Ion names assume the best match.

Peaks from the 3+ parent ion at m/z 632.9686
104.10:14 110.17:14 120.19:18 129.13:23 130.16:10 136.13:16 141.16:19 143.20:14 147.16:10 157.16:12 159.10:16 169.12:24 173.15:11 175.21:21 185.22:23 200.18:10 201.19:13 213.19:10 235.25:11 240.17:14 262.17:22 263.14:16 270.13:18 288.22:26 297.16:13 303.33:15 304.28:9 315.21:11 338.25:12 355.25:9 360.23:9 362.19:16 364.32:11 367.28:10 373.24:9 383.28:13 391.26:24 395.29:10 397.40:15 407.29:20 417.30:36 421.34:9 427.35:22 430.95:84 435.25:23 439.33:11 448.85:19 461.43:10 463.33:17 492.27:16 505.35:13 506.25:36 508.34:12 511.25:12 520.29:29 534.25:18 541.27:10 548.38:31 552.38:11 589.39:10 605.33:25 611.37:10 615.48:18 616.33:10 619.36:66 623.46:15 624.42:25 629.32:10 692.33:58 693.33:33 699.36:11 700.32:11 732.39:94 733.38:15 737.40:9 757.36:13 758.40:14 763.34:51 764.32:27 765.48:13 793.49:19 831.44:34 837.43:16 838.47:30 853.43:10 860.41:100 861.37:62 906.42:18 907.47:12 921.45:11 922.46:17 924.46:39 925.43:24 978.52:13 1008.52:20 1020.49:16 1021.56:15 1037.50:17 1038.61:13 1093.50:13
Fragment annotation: 175.21 is y1 +R; 262.17 is y2 +S; 391.26 is y3 +E; 506.25 is y4 +D; 692.33 is y5 +W; 763.34 is y6 +A; 860.41 is y7 +P; 430.95 is y7^2; 552.38 is b5; 853.43 is b8 +SVD; 427.35 is b8^2; 924.46 is b9 +A; 1037.50 is b10 +L; 157.16 is y1-H2O; 373.24 is y3-H2O; 534.25 is b5-H2O; 906.42 is b9-H2O; 611.37 is a6; 104.10 is imm. M; 110.17 is imm. H; 159.10 is imm. W; 693.33 is y5 isotope; 764.32 is y6 isotope; 861.37 is y7 isotope; 907.47 is b9-H2O isotope; 925.43 is b9 isotope; 1038.61 is b10 isotope
Possible peptides:
  MPSVHSVDALPAWDESR (99%)
Modified residues: none
Molecular formula: C82H125N23O27S
Bonds covered: 10 of 16
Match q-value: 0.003
Precursor neutral mass: 1895.884 Da

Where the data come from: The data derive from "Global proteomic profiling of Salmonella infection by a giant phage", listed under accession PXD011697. The biological source of the sample is Salmonella phage SPN3US. Sample details: material: cells; medium: M9CA medium with glucose. The proteins had been digested by trypsin. These spectra were measured on Orbitrap Fusion Lumos. MS2 resolution: low (0.5 m/z tolerance).